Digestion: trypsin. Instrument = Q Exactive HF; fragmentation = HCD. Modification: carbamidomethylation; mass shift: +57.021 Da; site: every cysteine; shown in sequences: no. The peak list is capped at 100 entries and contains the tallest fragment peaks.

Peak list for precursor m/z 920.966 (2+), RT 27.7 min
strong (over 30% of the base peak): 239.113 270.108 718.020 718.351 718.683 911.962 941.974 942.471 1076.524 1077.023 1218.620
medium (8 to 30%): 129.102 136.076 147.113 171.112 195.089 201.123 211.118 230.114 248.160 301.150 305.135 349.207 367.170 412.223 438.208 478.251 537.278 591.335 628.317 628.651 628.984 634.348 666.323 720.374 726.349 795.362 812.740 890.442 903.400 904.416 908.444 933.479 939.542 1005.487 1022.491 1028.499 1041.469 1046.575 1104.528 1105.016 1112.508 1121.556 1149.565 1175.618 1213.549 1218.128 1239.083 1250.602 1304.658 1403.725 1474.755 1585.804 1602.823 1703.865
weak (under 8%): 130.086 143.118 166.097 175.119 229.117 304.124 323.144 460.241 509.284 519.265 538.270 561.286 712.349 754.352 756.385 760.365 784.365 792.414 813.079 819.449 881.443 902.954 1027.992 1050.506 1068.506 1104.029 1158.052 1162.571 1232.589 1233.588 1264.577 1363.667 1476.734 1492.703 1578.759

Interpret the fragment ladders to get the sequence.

Precursor: m/z 920.966; charge: 2+; neutral mass: 1839.917 Da.

y ions, from the C-terminus, starting at water plus a proton (19.018):
y1 147.113: +128.095 = K
y2 248.160: +101.047 = T
y3 349.207: +101.047 = T
y4 478.251: +129.044 = E
y5 591.335: +113.084 = L/I
y6 720.374: +129.039 = E
y7 819.449: +99.075 = V
y8 933.479: +114.030 = N
y9 1046.575: +113.096 = L/I
y10 1175.618: +129.043 = E
y11 1304.658: +129.040 = E
y12 1403.725: +99.067 = V
y13 1474.755: +71.030 = A
y14 1602.823: +128.068 = Q
y15 1703.865: +101.042 = T
Step from the final y ion to the whole peptide (MH+): 137.06 = H

The b series goes from the N-terminus, and its starting value is a proton (1.007):
b2 239.113: +238.106 = possibly H + T (order not shown)
b3 367.170: +128.057 = Q
b4 438.208: +71.038 = A
b5 537.278: +99.070 = V
b6 666.323: +129.045 = E
b7 795.362: +129.039 = E
b8 908.444: +113.082 = L/I
b9 1022.491: +114.047 = N
b10 1121.556: +99.065 = V
b11 1250.602: +129.046 = E

The matched sequence, HTQAVEELNVELETTK, has a theoretical mass of 1839.921 Da. Caveat: nothing in these steps tells L from I.

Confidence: 99%
Annotated peaks: y1-18 at 129.102, y1-17 at 130.086, y1 at 147.113, a2 at 211.118, b2 at 239.113, y2 at 248.160, internal TQA at 301.150, y3 at 349.207, b3 at 367.170, b4 at 438.208, y4-18 at 460.241, y4 at 478.251, a5 at 509.284, b5-18 at 519.265, b5 at 537.278, b10^2+ at 561.286, y5 at 591.335, b6 at 666.323, y6 at 720.374, b7 at 795.362, y7 at 819.449, b8-18 at 890.442, b8 at 908.444, precursor-18^2+ at 911.962, y8 at 933.479, b9 at 1022.491, y9 at 1046.575, b10-17 at 1104.528, b10 at 1121.556, y10 at 1175.618, b11-18 at 1232.589, b11-18 isotope at 1233.588, b11 at 1250.602, y11 at 1304.658, y12 at 1403.725, y13 at 1474.755, y14-17 at 1585.804, y14 at 1602.823, y15 at 1703.865